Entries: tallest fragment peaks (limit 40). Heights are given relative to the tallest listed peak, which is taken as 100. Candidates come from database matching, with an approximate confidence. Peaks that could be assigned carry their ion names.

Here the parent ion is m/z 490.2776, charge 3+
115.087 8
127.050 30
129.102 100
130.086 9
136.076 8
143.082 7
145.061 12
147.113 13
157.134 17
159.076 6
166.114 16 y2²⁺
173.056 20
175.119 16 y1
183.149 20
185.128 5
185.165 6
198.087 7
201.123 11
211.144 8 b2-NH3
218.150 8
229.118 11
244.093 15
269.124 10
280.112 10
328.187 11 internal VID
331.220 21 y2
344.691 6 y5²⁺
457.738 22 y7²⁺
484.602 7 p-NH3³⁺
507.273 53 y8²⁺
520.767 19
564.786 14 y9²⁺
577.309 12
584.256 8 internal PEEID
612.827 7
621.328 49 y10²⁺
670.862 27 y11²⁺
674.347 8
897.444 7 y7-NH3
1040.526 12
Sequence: KVIDVPEEIDRR
Confidence: 99%
Mods: none
Theoretical neutral mass: 1467.8045 Da
Error: +4.4 ppm
Share of listed intensity explained: 40%
Bond coverage: 8 of 11
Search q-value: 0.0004
From protein: Adenosylhomocysteinase (ahcY, A3DEQ3)
Residues: 375-386
Species: Acetivibrio thermocellus
Order taken from the database: P6-E7, E8-D10

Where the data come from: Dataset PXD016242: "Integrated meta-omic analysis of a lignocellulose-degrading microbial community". Experimental condition: organism: SEM1b microbial consortium (Ruminiclostridium thermocellum, Coprothermobacter proteolyticus, Methanothermobacter thermautotrophicus and others); material: cells from culture; medium: spruce cellulose medium; time: 38 h. Peptides were produced with trypsin as the protease. The spectra come from Q Exactive, and fragmentation was by HCD.